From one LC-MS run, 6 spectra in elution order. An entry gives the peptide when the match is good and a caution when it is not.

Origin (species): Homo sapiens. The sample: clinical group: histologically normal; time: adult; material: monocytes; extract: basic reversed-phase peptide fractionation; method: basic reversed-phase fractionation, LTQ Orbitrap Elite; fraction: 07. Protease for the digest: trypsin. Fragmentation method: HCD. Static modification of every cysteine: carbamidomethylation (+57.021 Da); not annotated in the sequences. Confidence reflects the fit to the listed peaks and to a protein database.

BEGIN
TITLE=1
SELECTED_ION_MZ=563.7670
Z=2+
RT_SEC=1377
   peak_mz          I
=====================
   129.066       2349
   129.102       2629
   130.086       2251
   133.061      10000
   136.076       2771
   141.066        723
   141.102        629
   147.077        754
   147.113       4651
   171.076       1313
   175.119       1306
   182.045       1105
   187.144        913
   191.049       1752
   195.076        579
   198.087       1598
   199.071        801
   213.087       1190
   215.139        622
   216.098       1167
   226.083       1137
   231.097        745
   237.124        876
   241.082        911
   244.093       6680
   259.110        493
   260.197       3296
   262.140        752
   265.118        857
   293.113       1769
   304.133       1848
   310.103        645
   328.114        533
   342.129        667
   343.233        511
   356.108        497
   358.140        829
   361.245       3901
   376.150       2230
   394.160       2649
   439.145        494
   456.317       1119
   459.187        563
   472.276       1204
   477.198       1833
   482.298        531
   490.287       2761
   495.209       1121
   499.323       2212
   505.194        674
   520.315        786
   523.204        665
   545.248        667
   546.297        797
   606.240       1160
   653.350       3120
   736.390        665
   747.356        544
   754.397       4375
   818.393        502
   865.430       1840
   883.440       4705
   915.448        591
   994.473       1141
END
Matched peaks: y1-H2O+ 129.10, y1-NH3+ 130.09, Imm-Y 136.08, y1+ 147.11, int. TL-CO 187.14, int. ET-H2O 213.09, int. TL 215.14, a2+ 216.10, b2-H2O+ 226.08, int. ET 231.10, int. TY-CO 237.12, b2+ 244.09, y2+ 260.20, int. TY 265.12, int. YE 293.11, y3-H2O+ 343.23, b3-NH3+ 356.11, y3+ 361.25, int. ETY-H2O 376.15, int. ETY 394.16, y4-H2O+ 472.28, y4+ 490.29, int. TYET 495.21, int. ETYE 523.20, y5+ 653.35, y6-H2O+ 736.39, y6+ 754.40, y7-H2O+ 865.43, y7+ 883.44, y8-NH3+ 994.47
Likeliest peptide: N(deam)QETYETLK
Confidence: 0.70
Could also be: NQ(deam)ETYETLK 0.25
Too few site-determining ions to place the modification firmly.
Organism: Homo sapiens | Measured neutral mass: 1125.519 Da

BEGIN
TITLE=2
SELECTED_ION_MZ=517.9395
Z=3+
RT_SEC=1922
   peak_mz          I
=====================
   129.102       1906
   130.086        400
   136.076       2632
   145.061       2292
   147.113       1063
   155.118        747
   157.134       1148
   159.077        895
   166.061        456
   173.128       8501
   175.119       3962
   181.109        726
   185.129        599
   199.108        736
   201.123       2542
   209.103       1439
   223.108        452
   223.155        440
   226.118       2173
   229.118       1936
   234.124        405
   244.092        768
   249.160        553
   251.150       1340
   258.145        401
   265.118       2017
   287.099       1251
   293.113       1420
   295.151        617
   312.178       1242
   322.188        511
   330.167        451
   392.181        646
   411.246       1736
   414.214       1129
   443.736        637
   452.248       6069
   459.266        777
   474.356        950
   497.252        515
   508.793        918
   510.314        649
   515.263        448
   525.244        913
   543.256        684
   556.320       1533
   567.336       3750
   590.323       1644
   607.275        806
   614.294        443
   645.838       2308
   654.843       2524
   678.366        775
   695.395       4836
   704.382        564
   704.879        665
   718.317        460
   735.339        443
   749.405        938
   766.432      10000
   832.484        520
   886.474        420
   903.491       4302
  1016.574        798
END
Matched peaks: Imm-Y 136.08, b1+ 145.06, y1+ 175.12, int. HA-CO 181.11, int. VE-CO 201.12, int. HA 209.10, int. LH-CO 223.16, b2-H2O+ 226.12, int. VE 229.12, int. LH 251.15, int. EY-CO 265.12, int. EY 293.11, y2-NH3+ 295.15, y2+ 312.18, int. LHA 322.19, int. VEY 392.18, y3+ 411.25, int. YLH 414.21, y8-NH3++ 443.74, y8++ 452.25, y9++ 508.79, y4+ 510.31, int. EYLH 543.26, y5+ 567.34, y10++ 590.32, y11-H2O++ 645.84, y11++ 654.84, y6-NH3+ 678.37, y6+ 695.40, y12++ 704.38, y12++ 13C 704.88, y7-NH3+ 749.41, y7+ 766.43, y8+ 903.49, y9+ 1016.57
Likeliest peptide: (carb)-TVEYLHAQGVVHR
Confidence: 0.99
Intensity explained: 71% | Backbone bonds with an ion: 12 of 12 | Organism: Homo sapiens | Measured neutral mass: 1550.797 Da

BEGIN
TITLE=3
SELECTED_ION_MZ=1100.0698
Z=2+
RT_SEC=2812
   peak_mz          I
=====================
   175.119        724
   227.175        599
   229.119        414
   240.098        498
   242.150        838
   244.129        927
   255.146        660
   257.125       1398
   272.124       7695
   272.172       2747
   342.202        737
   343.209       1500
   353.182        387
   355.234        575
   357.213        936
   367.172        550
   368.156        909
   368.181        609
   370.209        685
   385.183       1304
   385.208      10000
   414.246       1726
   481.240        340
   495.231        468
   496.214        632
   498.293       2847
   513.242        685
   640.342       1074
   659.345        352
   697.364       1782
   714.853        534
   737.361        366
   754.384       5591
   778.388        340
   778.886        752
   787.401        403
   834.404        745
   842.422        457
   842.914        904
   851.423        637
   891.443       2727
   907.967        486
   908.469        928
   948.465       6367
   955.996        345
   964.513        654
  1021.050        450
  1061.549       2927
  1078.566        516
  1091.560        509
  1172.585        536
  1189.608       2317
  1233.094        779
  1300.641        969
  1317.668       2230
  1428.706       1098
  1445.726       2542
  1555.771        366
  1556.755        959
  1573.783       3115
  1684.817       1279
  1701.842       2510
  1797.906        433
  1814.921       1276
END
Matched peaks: y1+ 175.12, int. IL 227.18, int. LQ 242.15, a2+ 244.13, y2-NH3+ 255.15, int. QQ 257.13, b2+ 272.12, y2+ 272.17, y3+ 343.21, int. LLQ 355.23, a3+ 357.21, int. LQQ 370.21, int. QQQ 385.18, b3+ 385.21, y4+ 414.25, b4+ 498.29, int. QQQQ 513.24, y6+ 640.34, y7+ 697.36, y8-NH3+ 737.36, y8+ 754.38, y15-H2O++ 778.39, y15-NH3++ 778.89, y15++ 787.40, y16-H2O++ 842.42, y16-NH3++ 842.91, y16++ 851.42, y9+ 891.44, y17++ 907.97, y17++ 13C 908.47, y10+ 948.47, y18-NH3++ 956.00, y18++ 964.51, y19++ 1021.05, y11+ 1061.55, precursor-NH3++ 1091.56, y12-NH3+ 1172.59, y12+ 1189.61, y13-NH3+ 1300.64, y13+ 1317.67, y15-H2O+ 1555.77, y15-NH3+ 1556.76, y15+ 1573.78, y16-NH3+ 1684.82, y16+ 1701.84, y17-NH3+ 1797.91, y17+ 1814.92
Likeliest peptide: (carb)-DILLQQQQQLGHGGPEAAPR
Confidence: 0.99
Intensity explained: 87% | Backbone bonds with an ion: 17 of 19 | Organism: Homo sapiens | Measured neutral mass: 2198.125 Da

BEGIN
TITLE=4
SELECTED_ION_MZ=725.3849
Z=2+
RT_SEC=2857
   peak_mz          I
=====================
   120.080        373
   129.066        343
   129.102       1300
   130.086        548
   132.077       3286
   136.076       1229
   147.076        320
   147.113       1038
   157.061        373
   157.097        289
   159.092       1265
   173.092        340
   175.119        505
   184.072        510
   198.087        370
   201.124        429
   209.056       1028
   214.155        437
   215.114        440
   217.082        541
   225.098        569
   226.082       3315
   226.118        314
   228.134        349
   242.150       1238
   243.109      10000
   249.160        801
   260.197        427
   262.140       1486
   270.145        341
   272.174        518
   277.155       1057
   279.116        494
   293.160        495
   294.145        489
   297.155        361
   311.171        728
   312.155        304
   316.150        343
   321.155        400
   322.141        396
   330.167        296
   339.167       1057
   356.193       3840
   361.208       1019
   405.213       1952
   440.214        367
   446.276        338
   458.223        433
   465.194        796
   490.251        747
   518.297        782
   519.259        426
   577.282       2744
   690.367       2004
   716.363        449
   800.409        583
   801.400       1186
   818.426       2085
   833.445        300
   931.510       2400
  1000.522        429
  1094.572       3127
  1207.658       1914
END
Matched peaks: y1-H2O+ 129.10, y1-NH3+ 130.09, Imm-Y 136.08, y1+ 147.11, int. LS 201.12, int. QI-CO 214.16, a2+ 215.11, int. SE 217.08, b2-H2O+ 225.10, b2-NH3+ 226.08, int. QI 242.15, b2+ 243.11, int. IY-CO 249.16, y2+ 262.14, int. IY 277.16, int. LSE-H2O 312.16, int. SEV 316.15, int. LSE 330.17, b3-NH3+ 339.17, b3+ 356.19, y3+ 361.21, int. QIY 405.21, int. QLSE 458.22, y4+ 490.25, int. QIYI 518.30, b4+ 519.26, y5+ 577.28, y6+ 690.37, y7-H2O+ 800.41, y7-NH3+ 801.40, y7+ 818.43, y8+ 931.51, y9+ 1094.57, y10+ 1207.66
Likeliest peptide: NQIYIQLSEVDK
Confidence: 0.99
Intensity explained: 75% | Backbone bonds with an ion: 10 of 11 | Measured neutral mass: 1448.755 Da

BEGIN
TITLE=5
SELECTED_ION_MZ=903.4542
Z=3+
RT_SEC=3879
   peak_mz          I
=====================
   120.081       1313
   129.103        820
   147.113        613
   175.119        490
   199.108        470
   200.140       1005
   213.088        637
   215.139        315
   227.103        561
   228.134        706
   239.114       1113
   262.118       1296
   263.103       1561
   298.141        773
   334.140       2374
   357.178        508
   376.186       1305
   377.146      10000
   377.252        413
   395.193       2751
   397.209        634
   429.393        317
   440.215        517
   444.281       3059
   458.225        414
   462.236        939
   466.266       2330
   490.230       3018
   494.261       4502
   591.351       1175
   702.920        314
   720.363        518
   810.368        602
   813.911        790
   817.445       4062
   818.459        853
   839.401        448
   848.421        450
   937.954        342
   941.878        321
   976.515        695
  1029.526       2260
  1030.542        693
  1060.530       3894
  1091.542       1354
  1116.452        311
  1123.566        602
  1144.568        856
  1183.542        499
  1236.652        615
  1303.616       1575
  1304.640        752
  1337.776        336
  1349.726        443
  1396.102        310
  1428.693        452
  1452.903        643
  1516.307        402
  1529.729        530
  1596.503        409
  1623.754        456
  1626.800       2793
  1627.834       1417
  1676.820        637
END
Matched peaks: Imm-F 120.08, y1-H2O+ 129.10, y1+ 147.11, int. PT 199.11, int. DP 213.09, int. PE 227.10, b2+ 262.12, int. FD 263.10, int. PEA 298.14, int. FDL 376.19, b3+ 377.15, int. PPEA 395.19, int. PEAV 397.21, y4+ 444.28, y8-NH3++ 458.23, a4+ 462.24, b4+ 490.23, int. PPEAV 494.26, y5+ 591.35, y14++ 813.91, y7+ 817.45, y9+ 1029.53, y19++ 1060.53, y14+ 1626.80
Likeliest peptide: (carb)-AFDLVPPEAVPEQKDPDPEFPTVK
Confidence: 0.99
Intensity explained: 64% | Backbone bonds with an ion: 10 of 23 | Organism: Homo sapiens | Measured neutral mass: 2707.341 Da

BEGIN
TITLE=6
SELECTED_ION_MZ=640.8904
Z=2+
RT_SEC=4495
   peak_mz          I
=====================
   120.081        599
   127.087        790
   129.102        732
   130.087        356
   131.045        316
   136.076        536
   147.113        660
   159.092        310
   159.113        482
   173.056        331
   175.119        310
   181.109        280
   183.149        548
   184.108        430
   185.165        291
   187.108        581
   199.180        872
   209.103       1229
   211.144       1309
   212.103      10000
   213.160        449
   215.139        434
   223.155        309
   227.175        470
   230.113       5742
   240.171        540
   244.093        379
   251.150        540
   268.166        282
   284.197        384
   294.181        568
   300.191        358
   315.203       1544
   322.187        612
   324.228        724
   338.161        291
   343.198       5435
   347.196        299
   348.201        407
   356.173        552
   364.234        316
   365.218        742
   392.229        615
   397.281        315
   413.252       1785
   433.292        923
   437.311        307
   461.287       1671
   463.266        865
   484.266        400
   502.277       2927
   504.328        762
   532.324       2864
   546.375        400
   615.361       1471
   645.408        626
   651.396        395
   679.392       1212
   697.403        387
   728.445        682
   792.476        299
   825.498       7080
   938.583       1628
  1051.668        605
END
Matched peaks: Imm-F 120.08, y1-H2O+ 129.10, y1-NH3+ 130.09, b1+ 131.05, y1+ 147.11, int. HA-CO 181.11, int. IP-CO 183.15, int. VI-CO 185.17, int. II-CO 199.18, int. HA 209.10, int. IP 211.14, b2-H2O+ 212.10, int. VI 213.16, int. LH-CO 223.16, int. II 227.18, b2+ 230.11, int. LH 251.15, y2+ 294.18, a3+ 315.20, int. LHA 322.19, int. IIP 324.23, b3+ 343.20, int. HAF 356.17, int. LLH 364.23, y3+ 365.22, y7++ 413.25, int. IIPL 437.31, y8-NH3++ 461.29, y4-H2O+ 484.27, y4+ 502.28, int. PLLHA 532.32, y5+ 615.36, int. PLLHAF 679.39, y6+ 728.45, y7+ 825.50, y8+ 938.58, y9+ 1051.67
Likeliest peptide: (carb)-SVIIPLLHAFK
Confidence: 0.99
Intensity explained: 82% | Backbone bonds with an ion: 10 of 10 | Organism: Homo sapiens | Measured neutral mass: 1279.766 Da